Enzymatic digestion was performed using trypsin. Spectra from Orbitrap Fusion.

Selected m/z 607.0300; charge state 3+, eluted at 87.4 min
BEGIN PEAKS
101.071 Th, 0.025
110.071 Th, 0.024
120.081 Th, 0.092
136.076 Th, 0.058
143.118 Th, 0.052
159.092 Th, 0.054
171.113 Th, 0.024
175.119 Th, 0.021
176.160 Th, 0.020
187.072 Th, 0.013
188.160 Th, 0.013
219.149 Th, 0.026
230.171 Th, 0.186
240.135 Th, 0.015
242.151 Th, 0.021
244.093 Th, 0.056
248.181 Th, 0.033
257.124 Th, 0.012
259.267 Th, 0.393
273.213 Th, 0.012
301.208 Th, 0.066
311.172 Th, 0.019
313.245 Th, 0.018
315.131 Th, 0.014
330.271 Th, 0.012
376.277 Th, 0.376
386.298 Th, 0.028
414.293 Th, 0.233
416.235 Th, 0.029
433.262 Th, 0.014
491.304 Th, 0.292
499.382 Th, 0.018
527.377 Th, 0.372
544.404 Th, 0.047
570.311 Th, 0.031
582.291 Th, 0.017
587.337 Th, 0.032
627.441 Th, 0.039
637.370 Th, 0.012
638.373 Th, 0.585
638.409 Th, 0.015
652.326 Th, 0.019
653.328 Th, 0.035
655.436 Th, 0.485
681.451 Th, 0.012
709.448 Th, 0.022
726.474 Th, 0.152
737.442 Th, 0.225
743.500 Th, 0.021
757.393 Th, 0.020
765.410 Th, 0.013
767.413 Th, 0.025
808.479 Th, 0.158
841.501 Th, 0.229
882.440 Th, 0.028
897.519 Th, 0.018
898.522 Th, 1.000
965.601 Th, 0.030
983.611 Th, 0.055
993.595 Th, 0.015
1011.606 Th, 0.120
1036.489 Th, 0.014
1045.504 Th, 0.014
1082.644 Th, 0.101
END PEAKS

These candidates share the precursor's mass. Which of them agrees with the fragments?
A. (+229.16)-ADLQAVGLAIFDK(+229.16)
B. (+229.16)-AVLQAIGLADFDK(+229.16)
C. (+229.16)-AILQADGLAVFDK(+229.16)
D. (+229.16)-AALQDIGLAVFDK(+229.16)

It is C, (+229.16)-AILQADGLAVFDK(+229.16). Matched b and y ions: 5 for A, 4 for B, 14 for C and 10 for D.

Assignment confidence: 99%
Assigned peaks: 376.28: y(1) +K(+229.16), 491.30: y(2) +D, 638.37: y(3) +F, 737.44: y(4) +V, 808.48: y(5) +A, 301.21: b(1) +(+229.16)-A, 414.29: b(2) +I, 527.38: b(3) +L, 655.44: b(4) +Q, 726.47: b(5) +A, 841.50: b(6) +D, 898.52: b(7) +G, 1011.61: b(8) +L, 1082.64: b(9) +A, 638.41: b(4)-NH3, 709.45: b(5)-NH3, 993.60: b(8)-H2O, 273.21: a(1), 386.30: a(2), 499.38: a(3), 627.44: a(4), 983.61: a(8), 143.12: internal-GL-CO, 171.11: internal-GL, 187.07: internal-AD, 242.15: internal-LQ, 244.09: internal-ADG, 315.13: internal-QAD, 101.07: immonium Q, 120.08: immonium F, 230.17: intact tag